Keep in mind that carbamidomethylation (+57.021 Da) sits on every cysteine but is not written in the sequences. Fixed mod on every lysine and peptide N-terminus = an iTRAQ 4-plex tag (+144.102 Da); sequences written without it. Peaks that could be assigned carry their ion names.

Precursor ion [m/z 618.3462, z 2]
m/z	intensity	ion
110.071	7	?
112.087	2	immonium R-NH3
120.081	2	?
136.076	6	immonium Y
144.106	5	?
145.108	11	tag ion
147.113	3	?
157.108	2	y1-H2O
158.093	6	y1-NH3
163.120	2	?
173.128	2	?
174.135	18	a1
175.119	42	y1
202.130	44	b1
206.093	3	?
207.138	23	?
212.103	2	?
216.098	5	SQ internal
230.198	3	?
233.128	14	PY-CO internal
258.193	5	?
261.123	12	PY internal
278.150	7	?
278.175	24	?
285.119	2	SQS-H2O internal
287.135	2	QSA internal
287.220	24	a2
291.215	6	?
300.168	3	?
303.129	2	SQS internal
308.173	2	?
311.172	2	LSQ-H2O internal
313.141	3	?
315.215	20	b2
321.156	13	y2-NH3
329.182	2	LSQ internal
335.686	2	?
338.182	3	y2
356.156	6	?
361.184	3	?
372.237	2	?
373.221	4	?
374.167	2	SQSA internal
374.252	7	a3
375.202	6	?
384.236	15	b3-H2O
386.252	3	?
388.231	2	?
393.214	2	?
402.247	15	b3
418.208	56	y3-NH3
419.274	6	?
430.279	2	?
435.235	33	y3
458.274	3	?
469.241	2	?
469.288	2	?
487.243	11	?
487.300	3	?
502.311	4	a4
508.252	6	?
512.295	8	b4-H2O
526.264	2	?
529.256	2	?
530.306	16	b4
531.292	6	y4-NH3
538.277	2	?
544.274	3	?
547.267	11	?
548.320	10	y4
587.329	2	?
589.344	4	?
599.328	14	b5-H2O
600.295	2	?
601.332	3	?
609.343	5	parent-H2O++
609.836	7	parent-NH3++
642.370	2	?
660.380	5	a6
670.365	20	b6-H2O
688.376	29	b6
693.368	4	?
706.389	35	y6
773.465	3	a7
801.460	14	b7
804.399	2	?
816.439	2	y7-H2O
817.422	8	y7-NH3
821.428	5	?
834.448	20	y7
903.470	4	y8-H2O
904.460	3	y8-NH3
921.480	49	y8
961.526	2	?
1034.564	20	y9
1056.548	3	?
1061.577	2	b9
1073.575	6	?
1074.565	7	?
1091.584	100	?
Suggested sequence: GLSQSALPYR
Estimated confidence: 0.99
Next best: none found
Modifications: only the fixed ones
Formula: C52[13C]3H90N15[15N]O16
Calculated mass: 1234.6792 Da
Intensity explained: 67%
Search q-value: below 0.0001
Organism: Mus musculus
Precursor neutral mass: 1234.678 Da
Residues the ladder does not order: S5-A6

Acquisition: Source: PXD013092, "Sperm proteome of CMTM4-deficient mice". Species sampled: Mus musculus. Sample conditions: material: sperm; itraq mix: Cmtm4 knockout and wild type. The proteins had been digested by trypsin. Spectrometer: Q Exactive.